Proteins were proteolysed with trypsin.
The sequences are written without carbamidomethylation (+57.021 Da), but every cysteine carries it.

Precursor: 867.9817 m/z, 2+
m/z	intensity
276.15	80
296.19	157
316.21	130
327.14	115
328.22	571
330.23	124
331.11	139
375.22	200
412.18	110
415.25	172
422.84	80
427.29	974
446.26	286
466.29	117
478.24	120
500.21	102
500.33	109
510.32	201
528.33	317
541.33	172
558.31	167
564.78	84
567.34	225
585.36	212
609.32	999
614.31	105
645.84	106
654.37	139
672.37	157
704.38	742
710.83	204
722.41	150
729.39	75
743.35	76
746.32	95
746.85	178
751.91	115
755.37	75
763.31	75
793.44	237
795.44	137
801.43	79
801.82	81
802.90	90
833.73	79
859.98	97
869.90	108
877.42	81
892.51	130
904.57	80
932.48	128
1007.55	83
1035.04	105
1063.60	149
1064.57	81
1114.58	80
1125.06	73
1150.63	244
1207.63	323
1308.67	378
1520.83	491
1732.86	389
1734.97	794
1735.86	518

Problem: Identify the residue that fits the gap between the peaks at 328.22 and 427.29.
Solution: Observed difference: 99.07. Matching residue: valine (V). Residue mass: 99.07.

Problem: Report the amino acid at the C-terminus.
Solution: Lysine, K.

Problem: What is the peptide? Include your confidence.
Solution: TLIVTGSGNVAIYAVEK
Chance of being right: 0.99

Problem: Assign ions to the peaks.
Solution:
- 276.15: y2
- 328.22: b3
- 375.22: y3
- 427.29: b4
- 446.26: y4
- 510.32: b5-H2O
- 528.33: b5
- 567.34: b6-H2O
- 585.36: b6
- 609.32: y5
- 645.84: y13-H2O^2+
- 654.37: b7-H2O
- 704.38: y14^2+
- 722.41: y6
- 751.91: y15-H2O^2+
- 793.44: y7
- 892.51: y8
- 1150.63: y11
- 1207.63: y12
- 1308.67: y13
- 1520.83: y15

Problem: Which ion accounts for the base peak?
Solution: m/z 609.32 corresponds to y5, i.e. the last 5 residues (YAVEK), charge 1+.

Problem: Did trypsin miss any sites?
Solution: Count: 0.

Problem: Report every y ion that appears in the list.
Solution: y2, y3, y4, y5, y6, y7, y8, y11, y12, y13, y14 and y15.

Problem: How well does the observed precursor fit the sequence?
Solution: The m/z calculates to 867.9855, so the error is -4.3 ppm.